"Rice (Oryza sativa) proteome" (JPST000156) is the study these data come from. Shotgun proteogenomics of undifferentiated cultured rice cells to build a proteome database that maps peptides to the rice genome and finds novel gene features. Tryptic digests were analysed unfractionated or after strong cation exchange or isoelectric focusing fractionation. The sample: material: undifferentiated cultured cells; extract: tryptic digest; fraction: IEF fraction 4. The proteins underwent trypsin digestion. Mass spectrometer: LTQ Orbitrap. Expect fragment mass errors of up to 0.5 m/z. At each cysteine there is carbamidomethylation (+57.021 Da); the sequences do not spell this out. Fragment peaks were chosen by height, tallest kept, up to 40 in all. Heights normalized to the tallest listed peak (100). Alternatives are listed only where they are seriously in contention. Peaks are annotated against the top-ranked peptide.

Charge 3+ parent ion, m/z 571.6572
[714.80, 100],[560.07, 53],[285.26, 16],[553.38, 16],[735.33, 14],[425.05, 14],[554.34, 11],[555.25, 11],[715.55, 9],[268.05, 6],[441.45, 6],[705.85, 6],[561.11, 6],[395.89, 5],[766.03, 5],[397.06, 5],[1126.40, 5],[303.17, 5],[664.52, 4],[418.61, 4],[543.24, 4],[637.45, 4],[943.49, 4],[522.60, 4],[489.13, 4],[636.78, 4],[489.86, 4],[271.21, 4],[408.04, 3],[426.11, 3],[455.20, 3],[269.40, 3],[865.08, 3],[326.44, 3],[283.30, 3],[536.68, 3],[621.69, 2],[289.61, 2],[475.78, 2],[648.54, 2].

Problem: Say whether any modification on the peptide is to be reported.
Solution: No, there is none to report.

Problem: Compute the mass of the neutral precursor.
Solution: That works out to 1711.950 Da: (m/z − 1.00728) × 3.

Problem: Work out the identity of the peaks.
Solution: y5 (664.52); y6 (735.33); y13^2 (714.80); b2 (285.26); b4 (441.45); b6^2 (326.44); b9^2 (489.86); b12^2 (648.54)

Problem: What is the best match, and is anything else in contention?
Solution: FHGVPLDVLAFVDRK
ID confidence: 0.99

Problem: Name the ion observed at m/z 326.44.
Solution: The m/z 326.44 peak is b6^2, meaning the first 6 residues (FHGVPL), charge 2+.

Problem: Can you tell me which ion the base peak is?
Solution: You are looking at y13^2 at m/z 714.80, which corresponds to the last 13 residues (GVPLDVLAFVDRK), charge 2+.

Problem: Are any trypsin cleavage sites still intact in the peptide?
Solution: 1; cleavage was missed after R14.

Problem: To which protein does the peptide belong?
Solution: Os07g0671800 protein (Os07g0671800, A0A0P0XAA0), residues 119 to 133 (shared; other genes: 2).